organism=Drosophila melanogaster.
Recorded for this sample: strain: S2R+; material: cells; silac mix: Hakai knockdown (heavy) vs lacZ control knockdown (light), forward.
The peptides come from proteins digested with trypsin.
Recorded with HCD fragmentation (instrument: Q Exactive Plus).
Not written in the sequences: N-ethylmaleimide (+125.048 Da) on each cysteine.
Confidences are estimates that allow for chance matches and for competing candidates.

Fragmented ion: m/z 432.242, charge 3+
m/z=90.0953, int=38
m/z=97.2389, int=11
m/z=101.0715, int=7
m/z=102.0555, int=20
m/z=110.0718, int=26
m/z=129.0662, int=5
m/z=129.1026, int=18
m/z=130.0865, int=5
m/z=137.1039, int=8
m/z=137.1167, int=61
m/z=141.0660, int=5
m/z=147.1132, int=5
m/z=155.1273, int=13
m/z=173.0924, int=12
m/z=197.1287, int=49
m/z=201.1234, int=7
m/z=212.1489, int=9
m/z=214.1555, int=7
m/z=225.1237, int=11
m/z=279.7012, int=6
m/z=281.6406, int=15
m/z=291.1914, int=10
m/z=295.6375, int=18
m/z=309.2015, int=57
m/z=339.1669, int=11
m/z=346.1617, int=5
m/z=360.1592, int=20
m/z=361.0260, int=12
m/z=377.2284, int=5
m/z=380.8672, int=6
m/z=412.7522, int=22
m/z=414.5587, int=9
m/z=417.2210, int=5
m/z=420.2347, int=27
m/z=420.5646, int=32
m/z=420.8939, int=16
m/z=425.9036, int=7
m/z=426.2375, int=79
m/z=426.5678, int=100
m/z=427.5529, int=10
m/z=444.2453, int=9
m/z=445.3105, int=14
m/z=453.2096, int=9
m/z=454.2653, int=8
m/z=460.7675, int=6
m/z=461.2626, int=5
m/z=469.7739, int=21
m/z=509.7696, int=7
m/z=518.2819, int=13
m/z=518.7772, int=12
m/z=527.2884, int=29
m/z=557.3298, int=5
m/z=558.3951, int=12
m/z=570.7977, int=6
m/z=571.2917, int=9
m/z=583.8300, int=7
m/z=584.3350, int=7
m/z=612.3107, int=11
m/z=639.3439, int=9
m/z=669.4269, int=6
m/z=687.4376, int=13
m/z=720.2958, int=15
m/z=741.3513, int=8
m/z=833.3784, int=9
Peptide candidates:
  QLDNHEIK(+8.01)PGK(+8.01): 0.99
Elemental formula: C43[13C]12H91N13[15N]4O18
Intensity explained: 63%
Backbone bonds with an ion: 10 of 10
Residues the ladder does not order: none
Assignments: y1 (155.1273), y2 (212.1489), y3 (309.2015), y4 (445.3105), y5 (558.3951), y5(2+) (279.7012), y6 (687.4376), y7(2+) (412.7522), y8(2+) (469.7739), y9(2+) (527.2884), y10(2+) (583.8300), b10(2+) (570.7977), y1-H2O (137.1167), y3-H2O (291.1914), y6-H2O (669.4269), y8-H2O(2+) (460.7675), y8-NH3(2+) (461.2626), y9-H2O(2+) (518.2819), y9-NH3(2+) (518.7772), b2-NH3 (225.1237), b3-H2O (339.1669), b4-H2O (453.2096), b5-H2O(2+) (295.6375), b6-NH3 (720.2958), b6-H2O(2+) (360.1592), b7-NH3 (833.3784), a1 (101.0715), a2 (214.1555), parent-H2O(3+) (426.2375), parent-NH3(3+) (426.5678), imm. E (102.0555), imm. H (110.0718), y10(2+) iso1 (584.3350)